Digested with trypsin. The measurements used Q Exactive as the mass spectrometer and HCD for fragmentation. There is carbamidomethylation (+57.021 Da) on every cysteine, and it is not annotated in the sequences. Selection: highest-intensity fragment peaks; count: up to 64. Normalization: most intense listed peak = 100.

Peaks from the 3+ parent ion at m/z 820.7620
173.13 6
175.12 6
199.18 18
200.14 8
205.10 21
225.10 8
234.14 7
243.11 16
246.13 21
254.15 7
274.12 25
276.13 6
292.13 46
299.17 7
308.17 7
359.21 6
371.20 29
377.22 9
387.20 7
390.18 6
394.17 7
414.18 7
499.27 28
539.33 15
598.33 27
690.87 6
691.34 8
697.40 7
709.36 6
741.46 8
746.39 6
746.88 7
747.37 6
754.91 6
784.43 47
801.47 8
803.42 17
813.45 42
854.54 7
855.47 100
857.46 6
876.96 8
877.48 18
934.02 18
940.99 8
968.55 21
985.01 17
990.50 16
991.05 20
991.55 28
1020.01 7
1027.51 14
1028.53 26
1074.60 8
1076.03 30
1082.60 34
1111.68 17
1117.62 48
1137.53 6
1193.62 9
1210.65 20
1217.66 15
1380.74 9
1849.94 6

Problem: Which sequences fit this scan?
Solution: FGSLSAQNFQGLQNIASVVQHSK (very strong)

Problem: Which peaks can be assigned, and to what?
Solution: y2 234.14; y3 371.20; y4 499.27; y5 598.33; y6 697.40; y7 784.43; y8 855.47; y9 968.55; y10 1082.60; y11 1210.65; y13 1380.74; y13++ 690.87; y14++ 754.91; y18++ 985.01; y19++ 1028.53; b2 205.10; b3 292.13; b7 691.34; b11 1137.53; y11-NH3 1193.62; y14-NH3++ 746.39; y16-NH3++ 876.96; y17-NH3++ 940.99; y19-NH3++ 1020.01; b3-H2O 274.12; b4-H2O 387.20; internal HS 225.10; internal QN 243.11; internal FQ 276.13; internal QGL 299.17; internal QNF 390.18; y14-NH3++ iso1 746.88